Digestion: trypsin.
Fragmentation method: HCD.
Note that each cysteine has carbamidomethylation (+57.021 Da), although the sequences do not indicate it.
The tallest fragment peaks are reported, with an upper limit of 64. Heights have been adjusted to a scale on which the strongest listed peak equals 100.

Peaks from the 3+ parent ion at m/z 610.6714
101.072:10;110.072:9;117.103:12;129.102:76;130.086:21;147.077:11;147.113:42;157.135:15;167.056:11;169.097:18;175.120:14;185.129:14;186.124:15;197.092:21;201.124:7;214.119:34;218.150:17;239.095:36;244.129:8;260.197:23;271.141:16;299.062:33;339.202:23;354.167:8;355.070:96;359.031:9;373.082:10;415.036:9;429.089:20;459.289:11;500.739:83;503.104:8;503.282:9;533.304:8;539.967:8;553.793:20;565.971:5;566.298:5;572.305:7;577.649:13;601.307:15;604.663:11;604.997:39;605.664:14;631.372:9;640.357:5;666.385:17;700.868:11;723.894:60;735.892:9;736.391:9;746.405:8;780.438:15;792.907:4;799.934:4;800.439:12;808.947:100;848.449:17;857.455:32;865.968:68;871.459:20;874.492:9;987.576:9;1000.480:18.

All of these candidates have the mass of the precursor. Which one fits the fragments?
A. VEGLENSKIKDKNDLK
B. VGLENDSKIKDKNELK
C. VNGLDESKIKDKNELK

C, peptide VNGLDESKIKDKNELK. Per candidate, the matched b and y ions number 3 for A, 8 for B and 14 for C.

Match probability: 99%
Peak assignments: 147.11 -> y1 | 260.20 -> y2 | 503.28 -> y4 | 631.37 -> y5 | 746.41 -> y6 | 874.49 -> y7 | 987.58 -> y8 | 666.39 -> y11++ | 723.89 -> y12++ | 780.44 -> y13++ | 808.95 -> y14++ | 865.97 -> y15++ | 577.65 -> y15+++ | 214.12 -> b2 | 271.14 -> b3 | 129.10 -> y1-H2O | 130.09 -> y1-NH3 | 799.93 -> y14-H2O++ | 800.44 -> y14-NH3++ | 857.46 -> y15-NH3++ | 197.09 -> b2-NH3 | 186.12 -> a2 | 604.66 -> precursor-H2O+++ | 605.00 -> precursor-NH3+++ | 244.13 -> int KD